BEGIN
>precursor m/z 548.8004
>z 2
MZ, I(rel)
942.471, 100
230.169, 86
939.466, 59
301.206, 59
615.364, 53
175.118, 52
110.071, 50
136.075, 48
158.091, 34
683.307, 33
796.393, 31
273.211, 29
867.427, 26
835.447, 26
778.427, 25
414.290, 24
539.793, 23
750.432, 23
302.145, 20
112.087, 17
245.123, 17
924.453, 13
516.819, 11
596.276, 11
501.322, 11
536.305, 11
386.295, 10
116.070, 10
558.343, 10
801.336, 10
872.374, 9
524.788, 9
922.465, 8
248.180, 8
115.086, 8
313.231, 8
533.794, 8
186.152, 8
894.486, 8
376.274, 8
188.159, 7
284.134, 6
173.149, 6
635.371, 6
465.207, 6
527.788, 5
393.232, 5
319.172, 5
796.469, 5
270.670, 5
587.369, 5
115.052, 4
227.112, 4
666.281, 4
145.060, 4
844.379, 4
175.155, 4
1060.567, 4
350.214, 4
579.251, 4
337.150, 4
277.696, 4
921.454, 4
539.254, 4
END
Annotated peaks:
y1	175.12
y3	319.17
y5	539.25
y6	596.28
y7	683.31
y8	796.39
b1	301.21
b2	414.29
b3	501.32
b4	558.34
b5	615.36
b6	778.43
b7	835.45
y1-NH3	158.09
y2-NH3	245.12
y3-NH3	302.15
y4-NH3	465.21
y6-NH3	579.25
y7-NH3	666.28
a1	273.21
a2	386.30
a5	587.37
a6	750.43
parent-H2O++	539.79
int SG	145.06
imm(R-NH3)	112.09
imm(Y)	136.08
cleaved tag	230.17
Sequence: [TMT6plex]-AISGGYGSR
Estimated probability: 99%
Molecular formula: C44[13C]4H78N13[15N]O15
Mass error: -1.2 ppm
Intensity explained: 60%
Cleavages seen: 8 of 8
Neutral mass: 1095.586 Da
Stretches of unproven order: none

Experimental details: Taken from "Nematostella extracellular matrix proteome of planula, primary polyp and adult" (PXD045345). Sample species: Nematostella vectensis. The sample: material: decellularized mesoglea (extracellular matrix). Protein digestion was performed with trypsin. Run on Q Exactive.